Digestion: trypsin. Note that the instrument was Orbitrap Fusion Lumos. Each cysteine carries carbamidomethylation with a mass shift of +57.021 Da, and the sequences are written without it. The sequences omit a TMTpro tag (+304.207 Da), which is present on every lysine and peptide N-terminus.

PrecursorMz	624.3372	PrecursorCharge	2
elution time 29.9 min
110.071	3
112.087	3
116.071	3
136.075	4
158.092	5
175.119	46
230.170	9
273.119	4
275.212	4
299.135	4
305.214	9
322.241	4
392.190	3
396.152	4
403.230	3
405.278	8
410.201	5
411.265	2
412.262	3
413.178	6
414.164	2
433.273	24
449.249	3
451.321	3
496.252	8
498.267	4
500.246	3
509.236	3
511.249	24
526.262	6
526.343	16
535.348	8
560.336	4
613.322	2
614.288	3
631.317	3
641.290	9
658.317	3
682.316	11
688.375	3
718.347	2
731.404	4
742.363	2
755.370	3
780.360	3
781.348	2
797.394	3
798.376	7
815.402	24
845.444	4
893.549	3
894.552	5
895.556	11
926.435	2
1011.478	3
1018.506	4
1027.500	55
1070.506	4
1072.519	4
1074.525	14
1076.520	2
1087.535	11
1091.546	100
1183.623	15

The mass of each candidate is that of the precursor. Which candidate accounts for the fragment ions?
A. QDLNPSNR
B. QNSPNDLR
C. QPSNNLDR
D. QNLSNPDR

Selected: C, QPSNNLDR. Looking at matched b and y ions, we get 3 for A, 6 for B, 8 for C and 3 for D.

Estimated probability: 0.99
Peak identities: imm R-NH3 at 112.087 | y1-NH3 at 158.092 | y1 at 175.119 | y2-NH3 at 273.119 | PSN internal at 299.135 | cleaved tag at 305.214 | y3 at 403.230 | a1 at 405.278 | PSNN internal at 413.178 | b1 at 433.273 | y4-NH3 at 500.246 | PSNNL internal at 526.262 | y5-NH3 at 614.288 | y5 at 631.317 | PSNNLD internal at 641.290 | y6 at 718.347 | b4 at 731.404 | y7-H2O at 797.394 | y7-NH3 at 798.376 | y7 at 815.402 | b5 at 845.444